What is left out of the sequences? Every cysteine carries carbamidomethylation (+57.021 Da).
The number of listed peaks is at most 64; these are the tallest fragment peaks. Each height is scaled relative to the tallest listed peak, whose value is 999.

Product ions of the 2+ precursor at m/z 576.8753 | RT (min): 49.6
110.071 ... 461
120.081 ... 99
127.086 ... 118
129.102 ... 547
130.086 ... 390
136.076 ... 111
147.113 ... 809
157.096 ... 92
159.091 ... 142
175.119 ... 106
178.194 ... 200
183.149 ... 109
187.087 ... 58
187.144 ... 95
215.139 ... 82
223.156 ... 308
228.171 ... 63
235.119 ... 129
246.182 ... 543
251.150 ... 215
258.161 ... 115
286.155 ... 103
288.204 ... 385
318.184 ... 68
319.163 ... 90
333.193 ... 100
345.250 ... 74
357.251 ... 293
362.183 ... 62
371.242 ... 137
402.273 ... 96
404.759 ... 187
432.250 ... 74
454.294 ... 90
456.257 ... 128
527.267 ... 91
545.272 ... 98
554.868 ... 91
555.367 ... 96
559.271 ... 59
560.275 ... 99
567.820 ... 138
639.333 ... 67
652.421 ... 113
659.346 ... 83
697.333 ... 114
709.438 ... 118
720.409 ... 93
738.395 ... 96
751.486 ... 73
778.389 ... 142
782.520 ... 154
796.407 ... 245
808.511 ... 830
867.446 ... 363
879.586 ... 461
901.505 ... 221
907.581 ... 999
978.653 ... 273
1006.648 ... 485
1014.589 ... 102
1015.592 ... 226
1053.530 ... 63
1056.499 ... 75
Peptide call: TLRPALVGVVK
Confidence: 0.99
Elemental formula: C53H97N15O13 | Calculated mass: 1151.7390 Da | Precursor error: -2.6 ppm | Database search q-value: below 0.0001 | From protein: GrpE protein homolog 1, mitochondrial (GRPEL1, Q9HAV7) | Species: Homo sapiens | Order taken from the database: T1-L2, P4-L6
Fragment assignments: 129.102 y1-H2O, 130.086 y1-NH3, 147.113 y1, 157.096 int(VG), 187.144 a2, 215.139 b2, 228.171 y2-H2O, 246.182 y2, 345.250 y3, 371.242 b3, 402.273 y4, 404.759 b8^2, 454.294 b9^2, 652.421 b6, 751.486 b7, 782.520 y8, 808.511 b8, 879.586 a9, 907.581 b9, 978.653 a10, 1006.648 b10
Likely co-fragmented peptide: HIEIQVLGDK (2+), giving 251.150 b2, 319.163 y3, 432.250 y4, 720.409 b6, 901.505 y8, 1014.589 y9

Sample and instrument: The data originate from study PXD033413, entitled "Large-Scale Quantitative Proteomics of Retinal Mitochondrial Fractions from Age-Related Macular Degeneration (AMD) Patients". The analysed material came from Homo sapiens. Experimental condition: material: retinal pigment epithelium, organelle-enriched fraction; clinical group: no AMD (Minnesota Grading System stage 1). Proteins were subjected to digestion with trypsin. These spectra were measured on Orbitrap Fusion Lumos.